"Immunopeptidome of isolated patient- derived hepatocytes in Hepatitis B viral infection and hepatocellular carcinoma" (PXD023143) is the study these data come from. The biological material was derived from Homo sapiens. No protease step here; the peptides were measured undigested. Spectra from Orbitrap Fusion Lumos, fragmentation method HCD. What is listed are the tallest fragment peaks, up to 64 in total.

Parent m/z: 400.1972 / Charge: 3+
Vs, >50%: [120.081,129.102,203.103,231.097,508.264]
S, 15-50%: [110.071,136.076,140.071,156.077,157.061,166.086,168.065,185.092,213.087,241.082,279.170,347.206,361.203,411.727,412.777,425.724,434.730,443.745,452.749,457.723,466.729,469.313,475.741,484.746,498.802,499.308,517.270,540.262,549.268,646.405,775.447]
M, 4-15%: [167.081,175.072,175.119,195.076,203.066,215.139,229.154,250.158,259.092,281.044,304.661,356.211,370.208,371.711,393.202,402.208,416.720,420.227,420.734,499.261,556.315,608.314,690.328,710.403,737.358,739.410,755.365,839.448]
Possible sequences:
- TEEEM(ox)RKLF, 99%
Modified residues: oxidation on M5 | Molecular formula: C51H83N13O18S | Mass error: -0.2 ppm | Intensity explained: 40% | Cleavages seen: 6 of 8 | Protein's organism: Homo sapiens | Precursor neutral mass: 1197.570 Da | Order not fixed by the main ion series: M5-K7
Ions assigned: 120.081 [imm. F], 166.086 [y(1)+], 203.103 [a(2)+], 213.087 [b(2)-H2O+], 231.097 [b(2)+], 279.170 [y(2)+], 420.227 [y(6)++], 452.749 [y(7)-CH4SO++], 475.741 [y(7)-H2O++], 484.746 [y(7)++], 517.270 [y(8)-CH4SO++], 540.262 [y(8)-H2O++], 549.268 [y(8)++], 646.405 [y(5)-CH4SO+], 710.403 [y(5)+], 775.447 [y(6)-CH4SO+], 839.448 [y(6)+]